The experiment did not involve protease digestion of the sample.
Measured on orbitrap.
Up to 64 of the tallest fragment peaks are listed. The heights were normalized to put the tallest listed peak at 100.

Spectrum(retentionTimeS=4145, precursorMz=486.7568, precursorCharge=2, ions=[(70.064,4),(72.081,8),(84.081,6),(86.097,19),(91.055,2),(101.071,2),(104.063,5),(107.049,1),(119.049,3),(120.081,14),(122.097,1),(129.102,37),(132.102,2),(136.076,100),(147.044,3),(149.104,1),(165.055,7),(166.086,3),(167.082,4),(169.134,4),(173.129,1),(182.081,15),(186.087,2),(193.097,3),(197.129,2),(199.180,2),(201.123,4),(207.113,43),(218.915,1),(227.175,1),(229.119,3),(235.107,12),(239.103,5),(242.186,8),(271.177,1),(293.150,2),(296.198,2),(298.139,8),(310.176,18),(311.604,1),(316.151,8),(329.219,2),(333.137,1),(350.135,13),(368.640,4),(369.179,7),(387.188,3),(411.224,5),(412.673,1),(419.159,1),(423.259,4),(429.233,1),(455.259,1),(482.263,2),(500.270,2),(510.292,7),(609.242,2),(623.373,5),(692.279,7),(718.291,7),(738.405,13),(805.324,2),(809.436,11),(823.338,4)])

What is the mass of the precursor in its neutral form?
Neutral mass = 2 × (m/z − 1.00728) = 971.499 Da.

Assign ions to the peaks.
y1 +Y 182.08
y2 +K 310.18
y3 +L 423.26
y4 +S 510.29
y5 +L 623.37
y6 +D 738.41
y7 +A 809.44
b2 +YA 235.11
b3 +D 350.14
y2-NH3 293.15
a2 207.11
int LS-CO 173.13
int LS 201.12
int DL 229.12
int LK 242.19
int DLS-H2O 298.14
int DLS 316.15
int SLK 329.22
int ADLS 387.19
int DLSL 429.23
immonium K-NH3 84.08
immonium L/I 86.10
immonium Y 136.08

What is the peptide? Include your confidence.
{"YADLSLKY": "99%"}

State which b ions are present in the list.
b2 and b3.

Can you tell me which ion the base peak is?
Ion immonium Y is the peak at m/z 136.076: the immonium ion of tyrosine.

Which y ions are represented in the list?
y1, y2, y3, y4, y5, y6 and y7.